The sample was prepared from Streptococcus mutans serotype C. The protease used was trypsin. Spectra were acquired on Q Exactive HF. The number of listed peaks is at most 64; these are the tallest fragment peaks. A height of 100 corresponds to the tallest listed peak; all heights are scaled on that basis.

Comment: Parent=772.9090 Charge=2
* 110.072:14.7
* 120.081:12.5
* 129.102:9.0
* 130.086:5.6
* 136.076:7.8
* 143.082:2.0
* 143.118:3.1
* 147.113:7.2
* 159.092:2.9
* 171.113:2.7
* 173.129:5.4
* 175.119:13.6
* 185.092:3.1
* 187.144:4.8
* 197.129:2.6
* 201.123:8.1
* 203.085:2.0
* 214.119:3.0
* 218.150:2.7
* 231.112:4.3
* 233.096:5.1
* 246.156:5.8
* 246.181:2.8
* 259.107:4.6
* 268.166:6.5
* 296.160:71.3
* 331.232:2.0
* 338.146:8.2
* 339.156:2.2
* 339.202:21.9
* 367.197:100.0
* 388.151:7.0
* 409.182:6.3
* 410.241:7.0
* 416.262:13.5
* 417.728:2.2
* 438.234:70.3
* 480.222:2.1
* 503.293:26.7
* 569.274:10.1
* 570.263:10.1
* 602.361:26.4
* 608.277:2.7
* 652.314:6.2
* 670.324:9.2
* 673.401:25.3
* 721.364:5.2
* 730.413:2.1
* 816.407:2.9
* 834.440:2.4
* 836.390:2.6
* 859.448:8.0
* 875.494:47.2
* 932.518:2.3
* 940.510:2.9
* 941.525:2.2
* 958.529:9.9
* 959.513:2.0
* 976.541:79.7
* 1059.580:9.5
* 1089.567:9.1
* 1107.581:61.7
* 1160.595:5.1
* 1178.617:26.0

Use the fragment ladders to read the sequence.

The 2+ precursor at m/z 772.9090 corresponds to a neutral mass of 1543.803 Da.

Beginning at water plus a proton (19.018), read the y ions from the C-terminus:
y1 175.119: +156.101 = R
y2 246.156: +71.037 = A
y4 416.262: +170.106 = a gap that fits A + V, or G + L/I (order open)
y5 503.293: +87.031 = S
y6 602.361: +99.068 = V
y7 673.401: +71.040 = A
y9 875.494: +202.093 = a gap that fits A + M, or T + T (order open)
y10 976.541: +101.047 = T
y11 1107.581: +131.040 = M
y12 1178.617: +71.036 = A
From: last y ion; to: whole peptide (MH+); difference: 366.19 = residues not identified by this step

b fragments, read from the N-terminus, starting with one proton (1.007):
b? 296.160: +295.153 = residues not identified by this step
b? 367.197: +71.037 = A
b? 438.234: +71.037 = A
b? 569.274: +131.040 = M
b? 670.324: +101.050 = T

Combined: <295.153>AAMT<202.093>AVS<170.106>AR. These steps give only the mass of each gap.

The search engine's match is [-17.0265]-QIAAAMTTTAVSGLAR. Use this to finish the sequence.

295.153: [-17.0265]-QIA, 295.153 by calculation
202.093: TT, 202.095 by calculation
170.106: GL, 170.106 by calculation
Whole peptide: calculated 1543.803 Da, measured 1543.803.

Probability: 99%
Peak labels: 175.119 y1, 246.156 y2, 416.262 y4, 503.293 y5, 602.361 y6, 673.401 y7, 875.494 y9, 976.541 y10, 1107.581 y11, 1178.617 y12, 296.160 b3, 367.197 b4, 438.234 b5, 569.274 b6, 670.324 b7, 958.529 y10-H2O, 959.513 y10-NH3, 1089.567 y11-H2O, 652.314 b7-H2O, 197.129 a2, 268.166 a3, 339.202 a4, 410.241 a5, 143.082 internal AA, 143.118 internal AV-CO, 171.113 internal AV, 203.085 internal AM, 214.119 internal AAA, 233.096 internal MT